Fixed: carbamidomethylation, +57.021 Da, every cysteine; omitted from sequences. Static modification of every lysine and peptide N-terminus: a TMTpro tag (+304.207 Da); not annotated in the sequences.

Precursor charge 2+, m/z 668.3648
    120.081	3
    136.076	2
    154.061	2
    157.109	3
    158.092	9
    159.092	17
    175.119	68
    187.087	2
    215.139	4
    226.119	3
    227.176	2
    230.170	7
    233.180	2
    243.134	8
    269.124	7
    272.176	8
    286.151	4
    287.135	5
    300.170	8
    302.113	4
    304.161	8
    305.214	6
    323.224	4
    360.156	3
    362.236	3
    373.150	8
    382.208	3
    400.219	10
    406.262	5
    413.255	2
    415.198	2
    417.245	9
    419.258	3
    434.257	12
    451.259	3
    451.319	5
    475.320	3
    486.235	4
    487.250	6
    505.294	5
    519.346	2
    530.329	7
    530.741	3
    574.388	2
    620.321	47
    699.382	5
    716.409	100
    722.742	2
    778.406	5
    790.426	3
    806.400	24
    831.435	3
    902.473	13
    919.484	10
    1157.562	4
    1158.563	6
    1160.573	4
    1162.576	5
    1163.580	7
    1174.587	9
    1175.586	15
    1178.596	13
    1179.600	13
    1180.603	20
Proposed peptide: EADWILER, 99%
Modifications: only the fixed ones
Calculated mass: 1334.7155 Da
Explained intensity: 72%
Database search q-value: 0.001
Protein match: Alpha-ketoglutarate-dependent dioxygenase alkB homolog 3 (Alkbh3, Q5XIC8)
Protein positions: 101-108
Neutral mass: 1334.715 Da
Residues whose order the peaks leave open: none
What each peak is:
* 157.109 = y1-H2O
* 158.092 = y1-NH3
* 159.092 = immonium W
* 175.119 = y1
* 215.139 = int. LE-CO
* 227.176 = int. IL
* 243.134 = int. LE
* 272.176 = int. WI-CO
* 286.151 = y2-H2O
* 287.135 = y2-NH3
* 300.170 = int. WI
* 302.113 = int. DW
* 304.161 = y2
* 305.214 = whole tag
* 373.150 = int. ADW
* 400.219 = y3-NH3
* 406.262 = a1
* 413.255 = int. WIL
* 415.198 = int. DWI
* 417.245 = y3
* 434.257 = b1
* 486.235 = int. ADWI
* 505.294 = b2
* 530.329 = y4
* 620.321 = b3
* 699.382 = y5-NH3
* 716.409 = y5
* 778.406 = a4
* 806.400 = b4
* 831.435 = y6
* 902.473 = y7
* 919.484 = b5

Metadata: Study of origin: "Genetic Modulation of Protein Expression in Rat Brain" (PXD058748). Sample from Rattus norvegicus. Conditions of this sample: material: whole brain. Digestion was done with trypsin. The instrument in this experiment was Orbitrap Fusion; ions were fragmented by HCD.